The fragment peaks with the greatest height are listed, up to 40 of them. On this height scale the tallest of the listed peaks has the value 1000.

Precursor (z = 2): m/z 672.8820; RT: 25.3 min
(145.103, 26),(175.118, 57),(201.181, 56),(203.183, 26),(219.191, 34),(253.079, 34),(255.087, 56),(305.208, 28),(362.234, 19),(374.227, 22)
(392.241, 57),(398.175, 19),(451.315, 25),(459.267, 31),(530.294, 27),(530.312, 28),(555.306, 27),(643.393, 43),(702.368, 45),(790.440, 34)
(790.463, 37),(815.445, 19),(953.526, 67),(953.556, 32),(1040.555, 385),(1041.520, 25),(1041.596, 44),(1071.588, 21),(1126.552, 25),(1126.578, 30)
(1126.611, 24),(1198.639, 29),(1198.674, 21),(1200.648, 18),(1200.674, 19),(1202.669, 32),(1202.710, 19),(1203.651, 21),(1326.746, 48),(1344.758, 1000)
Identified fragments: {"175.118": "y(1) +R", "459.267": "y(5)", "530.312": "y(6) +A", "643.393": "y(7) +L", "790.463": "y(8) +F", "953.526": "y(9) +Y", "392.241": "b(1) +(itraq8)-S", "555.306": "b(2) +Y", "702.368": "b(3) +F", "815.445": "b(4) +L", "1071.588": "b(8)", "1344.758": "precursor"}
Call: (itraq8)-SYFLAGAGVR
Estimated confidence: high, 99%
Elemental formula: C55[13C]7H97N16[15N]O16 | Theoretical neutral mass: 1343.7504 Da | Precursor mass error: -0.7 ppm | Matched intensity: 55% | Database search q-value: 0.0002 | Neutral mass: 1343.749 Da

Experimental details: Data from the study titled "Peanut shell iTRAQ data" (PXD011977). The sample originates from Arachis hypogaea. The sample: run type: fraction series; material: shell; extract: high-pH reversed-phase peptide fraction; itraq channels: mixed treatment conditions. Digestion of the proteins employed trypsin. The instrument in this experiment was TripleTOF 5600.